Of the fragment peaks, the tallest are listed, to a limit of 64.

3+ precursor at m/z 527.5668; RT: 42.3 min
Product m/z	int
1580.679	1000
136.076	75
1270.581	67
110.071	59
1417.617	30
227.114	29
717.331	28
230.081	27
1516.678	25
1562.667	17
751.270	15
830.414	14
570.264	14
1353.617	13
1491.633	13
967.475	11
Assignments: precursor at 1580.679, Y immonium at 136.076, y11 at 1270.581, H immonium at 110.071, y12 at 1417.617, y2 at 227.114, y6 at 717.331, b6 at 751.270, y7 at 830.414, y5 at 570.264, y12-CH4SO at 1353.617, b12 at 1491.633, y8 at 967.475
Sequences that fit:
#1 YM[Oxidation]DTSHLFNTQHA, probability 0.99
PTMs: oxidation on M2; Calculated monoisotopic mass: 1579.6725 Da; Matched intensity: 95%; Backbone bonds with an ion: 8 of 12; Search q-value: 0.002; Organism: Homo sapiens; Stretches of unproven order: D3-S5, N9-Q11

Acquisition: The sample is from Homo sapiens. Data were acquired on peptides that had not been treated with a protease. These spectra were measured on Orbitrap Fusion.